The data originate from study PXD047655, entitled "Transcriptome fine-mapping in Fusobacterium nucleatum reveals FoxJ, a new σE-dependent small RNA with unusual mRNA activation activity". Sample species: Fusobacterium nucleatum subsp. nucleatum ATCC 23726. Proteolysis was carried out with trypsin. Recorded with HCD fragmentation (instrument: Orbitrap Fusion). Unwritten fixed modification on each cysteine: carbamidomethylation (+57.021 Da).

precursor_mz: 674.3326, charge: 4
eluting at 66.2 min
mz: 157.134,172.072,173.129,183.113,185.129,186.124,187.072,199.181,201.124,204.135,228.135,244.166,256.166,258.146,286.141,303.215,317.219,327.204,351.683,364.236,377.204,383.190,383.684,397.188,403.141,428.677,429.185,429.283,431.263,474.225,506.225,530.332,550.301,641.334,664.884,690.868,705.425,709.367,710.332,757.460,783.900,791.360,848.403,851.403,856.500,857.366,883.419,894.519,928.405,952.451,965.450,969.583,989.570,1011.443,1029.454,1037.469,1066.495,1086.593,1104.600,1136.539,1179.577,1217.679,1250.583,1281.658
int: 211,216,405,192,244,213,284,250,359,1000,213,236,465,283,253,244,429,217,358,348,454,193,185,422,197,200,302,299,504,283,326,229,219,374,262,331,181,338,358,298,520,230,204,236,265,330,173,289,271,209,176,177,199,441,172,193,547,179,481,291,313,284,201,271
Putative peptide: LIHGECM[Oxidation]ATVGEVGNSEHNLVNIGK
Posterior probability: 0.50
Alternative assignments: LIHGECM[Oxidation]ATVGEVGNSEHNLVNLGK (prob. 0.50)
The sequence fits with Ile and with Leu.
Precursor neutral mass: 2693.301 Da
Peak annotations, taking the likeliest candidate: 204.135 -> y2; 317.219 -> y3; 431.263 -> y4; 530.332 -> y5; 757.460 -> y7; 894.519 -> y8; 1281.658 -> y12; 641.334 -> y12^2; 690.868 -> y13^2; 783.900 -> y15^2; 364.236 -> b3; 550.301 -> b5; 710.332 -> b6; 857.366 -> b7; 429.185 -> b7^2; 928.405 -> b8; 1029.454 -> b9; 186.124 -> y2-H2O; 965.450 -> b9-CH4SO; 1011.443 -> b9-H2O; 506.225 -> b9-H2O^2; 1250.583 -> b12-CH4SO; 199.181 -> a2; 258.146 -> TVG internal; 286.141 -> VGE internal; 327.204 -> NLV internal